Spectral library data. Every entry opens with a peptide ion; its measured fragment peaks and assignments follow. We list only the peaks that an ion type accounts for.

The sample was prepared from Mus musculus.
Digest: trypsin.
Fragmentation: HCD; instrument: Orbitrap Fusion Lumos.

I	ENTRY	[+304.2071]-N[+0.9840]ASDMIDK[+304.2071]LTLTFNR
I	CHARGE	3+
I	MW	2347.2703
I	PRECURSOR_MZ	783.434
│ m/z │ abundance │ assignment │
│ 420.241 │ 999 │ b(1)+ │
│ 965.528 │ 635 │ y(14)++ iso1 │
│ 648.902 │ 333 │ y(8)++ │
│ 965.029 │ 293 │ y(14)++ │
│ 828.979 │ 280 │ y(11)++ iso1 │
│ 305.215 │ 240 │ whole tag │
│ 693.338 │ 219 │ b(4)+ │
│ 751.411 │ 201 │ y(6)+ │
│ 120.081 │ 182 │ imm(F) │
│ 175.119 │ 182 │ y(1)+ │
│ 828.479 │ 180 │ y(11)++ │
│ 537.279 │ 158 │ y(4)+ │
│ 1052.494 │ 143 │ b(7)+ │
│ 824.381 │ 140 │ b(5)+ │
│ 650.364 │ 115 │ y(5)+ │
│ 491.279 │ 108 │ b(2)+ │
│ 864.494 │ 103 │ y(7)+ │
│ 743.401 │ 101 │ b(8)++ iso1 │
│ 1296.792 │ 90 │ y(8)+ │
│ 742.899 │ 84 │ b(8)++ │
│ 937.463 │ 84 │ b(6)+ │
│ 777.763 │ 72 │ p-NH3+++ │
│ 272.136 │ 65 │ y(2)-NH3+ │
│ 436.231 │ 58 │ y(3)+ │
│ 1411.832 │ 58 │ y(9)+ │
END
Confidence in the match: very high

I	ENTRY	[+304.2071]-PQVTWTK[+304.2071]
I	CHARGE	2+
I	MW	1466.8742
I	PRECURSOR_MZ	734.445
│ m/z │ abundance │ assignment │
│ 530.327 │ 999 │ b(2)+ │
│ 839.496 │ 835 │ y(4)+ │
│ 629.395 │ 784 │ b(3)+ │
│ 552.369 │ 634 │ y(2)+ │
│ 738.448 │ 614 │ y(3)+ │
│ 730.443 │ 585 │ b(4)+ │
│ 305.215 │ 518 │ whole tag │
│ 451.320 │ 505 │ y(1)+ │
│ 601.400 │ 404 │ a(3)+ │
│ 938.564 │ 313 │ y(5)+ │
│ 712.432 │ 243 │ b(4)-H2O+ │
│ 502.331 │ 224 │ a(2)+ │
│ 1017.570 │ 211 │ b(6)+ │
│ 916.524 │ 209 │ b(5)+ │
│ 888.526 │ 152 │ a(5)+ │
│ 898.512 │ 139 │ b(5)-H2O+ │
│ 725.439 │ 81 │ p-H2O++ │
│ 821.487 │ 65 │ y(4)-H2O+ │
│ 702.450 │ 64 │ a(4)+ │
│ 1066.623 │ 61 │ y(6)+ │
│ 374.273 │ 57 │ a(1)+ │
│ 999.558 │ 54 │ b(6)-H2O+ │
│ 1049.593 │ 39 │ y(6)-NH3+ │
│ 989.573 │ 37 │ a(6)+ │
END
Confidence in the match: very high

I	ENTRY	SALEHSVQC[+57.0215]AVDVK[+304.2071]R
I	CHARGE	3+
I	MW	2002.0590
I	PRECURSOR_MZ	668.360
│ m/z │ abundance │ assignment │
│ 733.410 │ 999 │ y(10)++ │
│ 640.362 │ 632 │ y(8)++ │
│ 110.071 │ 599 │ imm(H) │
│ 801.940 │ 496 │ y(11)++ │
│ 689.895 │ 372 │ y(9)++ │
│ 353.748 │ 302 │ y(3)++ │
│ 159.076 │ 239 │ b(2)+ │
│ 267.109 │ 229 │ EH internal │
│ 272.161 │ 224 │ b(3)+ │
│ 175.119 │ 221 │ y(1)+ │
│ 225.098 │ 191 │ HS internal │
│ 866.462 │ 179 │ y(12)++ │
│ 510.267 │ 169 │ a(5)+ │
│ 538.261 │ 147 │ b(5)+ │
│ 576.329 │ 143 │ y(7)++ │
│ 249.098 │ 125 │ EH-H2O internal │
│ 625.294 │ 122 │ b(6)+ │
│ 1151.657 │ 110 │ y(7)+ │
│ 706.491 │ 104 │ y(3)+ │
│ 305.215 │ 84 │ whole tag │
│ 631.848 │ 83 │ y(8)-NH3++ │
│ 857.452 │ 82 │ y(12)-H2O++ │
│ 243.134 │ 81 │ LE internal │
│ 792.936 │ 77 │ y(11)-H2O++ │
│ 336.130 │ 77 │ EHS-H2O internal │
│ 607.284 │ 75 │ b(6)-H2O+ │
│ 354.141 │ 73 │ EHS internal │
│ 793.428 │ 69 │ y(11)-NH3++ │
│ 590.397 │ 67 │ y(2)-NH3+ │
│ 821.519 │ 66 │ y(4)+ │
│ 1465.810 │ 64 │ y(10)+ │
│ 662.358 │ 63 │ p-H2O+++ │
│ 923.003 │ 62 │ y(13)++ │
│ 380.193 │ 61 │ LEH internal │
│ 991.629 │ 60 │ y(6)+ │
│ 706.351 │ 59 │ b(7)-H2O+ │
END
Confidence in the match: very high